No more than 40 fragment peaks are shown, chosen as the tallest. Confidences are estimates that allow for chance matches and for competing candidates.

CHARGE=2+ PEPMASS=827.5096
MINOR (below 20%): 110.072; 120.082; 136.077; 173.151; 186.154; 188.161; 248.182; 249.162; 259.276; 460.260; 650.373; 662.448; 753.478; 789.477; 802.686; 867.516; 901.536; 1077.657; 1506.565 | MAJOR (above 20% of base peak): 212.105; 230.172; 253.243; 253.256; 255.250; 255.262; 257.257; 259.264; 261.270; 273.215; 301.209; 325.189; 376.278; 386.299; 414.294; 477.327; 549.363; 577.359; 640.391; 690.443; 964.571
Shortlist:
1. (+229.16)-ALYIPNIYTK(+229.16) | 0.99
Mods: a TMT 6/10/11-plex tag on the N-terminus and a TMT 6/10/11-plex tag on K10 | Precursor error: +8.4 ppm | Share of listed intensity explained: 55% | Bond coverage: 9 of 9 | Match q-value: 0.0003 | Organism: Mytilus galloprovincialis | Order taken from the database: none
Fragment ions:
imm Y 136.08
internal-PN 212.11
tag ion 230.17
a1 273.22
b1 301.21
internal-IPN 325.19
y1 376.28
a2 386.30
b2 414.29
y2 477.33
a3 549.36
b3 577.36
y3 640.39
a4 662.45
b4 690.44
y4 753.48
y5 867.52
b6 901.54
y6 964.57
y7 1077.66

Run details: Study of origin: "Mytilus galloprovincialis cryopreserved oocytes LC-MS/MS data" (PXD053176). Source organism: Mytilus galloprovincialis. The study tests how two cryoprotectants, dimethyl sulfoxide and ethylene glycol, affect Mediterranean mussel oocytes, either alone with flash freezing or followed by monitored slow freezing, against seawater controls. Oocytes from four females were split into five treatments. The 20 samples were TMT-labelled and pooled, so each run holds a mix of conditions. Recorded for this sample: material: oocytes; multiplexed conditions: seawater control, DMSO 1.5 M, ethylene glycol 1.5 M, each cryoprotectant with flash freezing or monitored slow freezing; fraction: 8. enzyme=trypsin. The mass spectrometer was LTQ Orbitrap Elite.